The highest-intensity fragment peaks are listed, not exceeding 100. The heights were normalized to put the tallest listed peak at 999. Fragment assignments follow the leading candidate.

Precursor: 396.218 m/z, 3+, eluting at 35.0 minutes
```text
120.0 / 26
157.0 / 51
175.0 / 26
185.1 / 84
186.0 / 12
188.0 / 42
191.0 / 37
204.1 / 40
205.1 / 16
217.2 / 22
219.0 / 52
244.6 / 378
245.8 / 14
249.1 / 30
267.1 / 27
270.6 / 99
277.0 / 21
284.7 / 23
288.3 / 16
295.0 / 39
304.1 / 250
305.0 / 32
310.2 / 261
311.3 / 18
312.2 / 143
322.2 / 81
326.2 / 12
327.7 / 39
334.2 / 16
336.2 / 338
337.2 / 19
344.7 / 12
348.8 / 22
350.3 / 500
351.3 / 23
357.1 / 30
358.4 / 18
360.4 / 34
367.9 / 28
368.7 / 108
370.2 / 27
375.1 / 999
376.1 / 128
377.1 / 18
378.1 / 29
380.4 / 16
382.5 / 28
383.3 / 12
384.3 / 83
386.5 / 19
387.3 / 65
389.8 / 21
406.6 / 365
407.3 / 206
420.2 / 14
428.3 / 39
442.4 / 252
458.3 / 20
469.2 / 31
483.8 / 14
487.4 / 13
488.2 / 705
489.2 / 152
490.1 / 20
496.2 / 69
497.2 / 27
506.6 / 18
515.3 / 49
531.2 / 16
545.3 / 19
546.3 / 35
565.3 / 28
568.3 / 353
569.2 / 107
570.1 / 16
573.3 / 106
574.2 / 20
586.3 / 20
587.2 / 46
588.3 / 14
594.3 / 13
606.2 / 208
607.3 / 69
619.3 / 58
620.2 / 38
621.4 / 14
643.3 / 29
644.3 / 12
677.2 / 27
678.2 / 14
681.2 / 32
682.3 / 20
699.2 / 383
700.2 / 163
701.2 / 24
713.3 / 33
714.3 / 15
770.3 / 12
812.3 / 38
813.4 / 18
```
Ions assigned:
y1 +R	175.0
y2 +E	304.1
y3 +A	375.1
y4 +L	488.2
y4++	244.6
y5 +M	619.3
y5++	310.2
b3 +IHA	322.2
b4 +F	469.2
b5 +V	568.3
b5++	284.7
b6 +M	699.2
b6++	350.3
b7 +L	812.3
b7++	406.6
b8++ +A	442.4
y1-H2O	157.0
y3-H2O	357.1
F immonium	120.0
y3 13C	376.1
y4 13C	489.2
b5 13C	569.2
b6 13C	700.2
b7 13C	813.4
Sequence: IHAFVMLAER (prob. 99%)
Elemental formula: C54H87N15O13S
Calculated monoisotopic mass: 1185.6328 Da
Share of listed intensity explained: 63%
Bond coverage: 7 of 9
Residues whose order the peaks leave open: I1-A3

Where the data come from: Conditions of this sample: run type: standard; material: synthetic tryptic peptide pool. Fragmentation: CID; instrument: Orbitrap Fusion ETD. Expect fragment mass errors of up to 0.5 m/z. These are synthetic peptides, not a digest.